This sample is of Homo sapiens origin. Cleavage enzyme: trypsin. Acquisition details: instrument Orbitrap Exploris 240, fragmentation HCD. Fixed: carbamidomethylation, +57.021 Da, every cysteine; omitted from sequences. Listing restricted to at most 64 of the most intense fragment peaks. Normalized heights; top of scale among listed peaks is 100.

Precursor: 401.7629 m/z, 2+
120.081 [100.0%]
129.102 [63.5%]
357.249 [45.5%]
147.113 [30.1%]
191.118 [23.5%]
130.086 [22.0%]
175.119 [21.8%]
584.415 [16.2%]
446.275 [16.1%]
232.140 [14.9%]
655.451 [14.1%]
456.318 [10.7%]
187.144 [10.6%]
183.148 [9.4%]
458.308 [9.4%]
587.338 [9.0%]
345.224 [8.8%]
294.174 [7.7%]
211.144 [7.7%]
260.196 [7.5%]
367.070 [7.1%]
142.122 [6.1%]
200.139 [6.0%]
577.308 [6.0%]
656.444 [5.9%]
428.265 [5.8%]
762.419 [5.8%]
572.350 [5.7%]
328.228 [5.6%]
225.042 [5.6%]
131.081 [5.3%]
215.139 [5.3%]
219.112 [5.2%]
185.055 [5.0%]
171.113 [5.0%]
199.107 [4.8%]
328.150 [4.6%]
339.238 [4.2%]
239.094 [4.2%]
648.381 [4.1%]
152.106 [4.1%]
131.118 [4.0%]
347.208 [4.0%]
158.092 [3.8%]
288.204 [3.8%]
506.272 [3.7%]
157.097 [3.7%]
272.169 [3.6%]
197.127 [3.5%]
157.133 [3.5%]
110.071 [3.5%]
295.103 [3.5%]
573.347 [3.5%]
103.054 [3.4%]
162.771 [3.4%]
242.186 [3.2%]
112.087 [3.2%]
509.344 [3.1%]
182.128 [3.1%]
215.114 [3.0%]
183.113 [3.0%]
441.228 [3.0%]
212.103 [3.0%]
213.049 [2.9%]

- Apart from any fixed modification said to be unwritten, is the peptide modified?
  The answer is no.

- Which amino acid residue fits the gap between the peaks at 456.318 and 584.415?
  Observed 128.097, residue mass 128.095, matched to lysine (K).

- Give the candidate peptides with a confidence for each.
  FAKVPLK - high, 99%

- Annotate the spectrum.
  immonium F (120.081), y1-H2O (129.102), y1-NH3 (130.086), y1 (147.113), internal PL-CO (183.148), a2 (191.118), internal VP (197.127), internal AK (200.139), internal PL (211.144), b2 (219.112), y2-H2O (242.186), y2 (260.196), b5²⁺ (272.169), y6²⁺ (328.228), y3-H2O (339.238), b3 (347.208), y3 (357.249), b4-H2O (428.265), b4 (446.275), y4 (456.318), y5 (584.415), y6 (655.451)

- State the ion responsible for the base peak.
  mz=120.081; ion=immonium F; description=the immonium ion of phenylalanine

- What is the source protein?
  Ribosomal biogenesis protein LAS1L (LAS1L, Q9Y4W2), residues 133 to 139.